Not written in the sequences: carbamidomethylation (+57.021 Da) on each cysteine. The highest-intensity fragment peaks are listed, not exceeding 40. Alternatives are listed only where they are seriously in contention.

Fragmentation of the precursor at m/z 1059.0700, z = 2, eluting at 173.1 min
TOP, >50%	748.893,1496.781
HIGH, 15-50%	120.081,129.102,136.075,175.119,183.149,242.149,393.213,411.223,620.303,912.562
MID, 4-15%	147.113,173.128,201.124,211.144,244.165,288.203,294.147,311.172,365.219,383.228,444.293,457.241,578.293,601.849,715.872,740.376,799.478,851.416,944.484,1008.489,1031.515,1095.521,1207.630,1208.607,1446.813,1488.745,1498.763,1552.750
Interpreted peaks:
175.119: y1
288.203: y2
444.293: y4
799.478: y7
912.562: y8
1496.781: y15
748.893: y15(2+)
411.223: b4
740.376: y15-NH3(2+)
294.147: b3-H2O
393.213: b4-H2O
383.228: a4
173.128: internal LS-CO
183.149: internal PI-CO
201.124: internal LS
211.144: internal PI
242.149: internal IQ
365.219: internal PIPG
Call: [-17.0265]-QLSVPIPGGSNGDIQQVGVIR - fairly confident, 90%
PTMs: cyclisation to pyroglutamate on the N-terminus; Monoisotopic mass: 2116.1277 Da; Mass error: -1.0 ppm; Bonds covered: 7 of 20; Species: Homo sapiens; Precursor neutral mass: 2116.125 Da; Residues the ladder does not order: Q1-V4, P5-I6, P7-D13, Q15-V17, G18-V19

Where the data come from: Derived from Homo sapiens. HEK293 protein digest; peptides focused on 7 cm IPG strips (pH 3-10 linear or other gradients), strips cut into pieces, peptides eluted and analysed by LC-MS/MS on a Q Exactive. Sample details: run type: fraction series; strain: HEK293; material: cells; dose: 250 µg peptide; fraction: 04. The sample was digested using trypsin. MS/MS fragmentation: HCD.